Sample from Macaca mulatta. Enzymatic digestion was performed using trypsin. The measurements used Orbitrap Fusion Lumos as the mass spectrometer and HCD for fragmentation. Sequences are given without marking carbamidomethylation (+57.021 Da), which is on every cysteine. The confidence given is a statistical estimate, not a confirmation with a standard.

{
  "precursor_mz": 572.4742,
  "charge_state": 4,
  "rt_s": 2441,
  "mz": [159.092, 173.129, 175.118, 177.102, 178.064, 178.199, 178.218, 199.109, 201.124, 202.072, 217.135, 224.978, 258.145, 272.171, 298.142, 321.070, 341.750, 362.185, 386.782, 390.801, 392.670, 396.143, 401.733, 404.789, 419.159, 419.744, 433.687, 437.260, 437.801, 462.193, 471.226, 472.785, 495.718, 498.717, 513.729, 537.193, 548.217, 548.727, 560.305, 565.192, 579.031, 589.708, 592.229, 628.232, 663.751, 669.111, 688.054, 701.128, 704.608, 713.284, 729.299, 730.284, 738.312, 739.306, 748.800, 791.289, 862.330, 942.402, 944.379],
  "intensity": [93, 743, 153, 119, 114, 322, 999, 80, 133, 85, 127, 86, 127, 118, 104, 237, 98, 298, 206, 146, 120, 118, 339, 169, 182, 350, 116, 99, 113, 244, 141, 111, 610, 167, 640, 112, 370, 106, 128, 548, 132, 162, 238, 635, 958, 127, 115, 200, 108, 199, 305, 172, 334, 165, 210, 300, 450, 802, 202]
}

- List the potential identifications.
  CCPFPEAVACGDGHHCCPR - 0.99

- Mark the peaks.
  175.118	y1
272.171	y2
298.142	internal-PEA
321.070	b2
419.159	y10+++
433.687	y6++
462.193	y7++
471.226	internal-PFPE
548.217	y9++
565.192	b4
592.229	y4
628.232	y10++
663.751	y11++
713.284	y12++
729.299	y5
748.800	y13++
791.289	b6
862.330	b7

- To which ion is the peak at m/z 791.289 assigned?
  m/z 791.289 = b6; the first 6 residues (CCPFPE), charge 1+.

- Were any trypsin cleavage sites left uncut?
  No missed sites.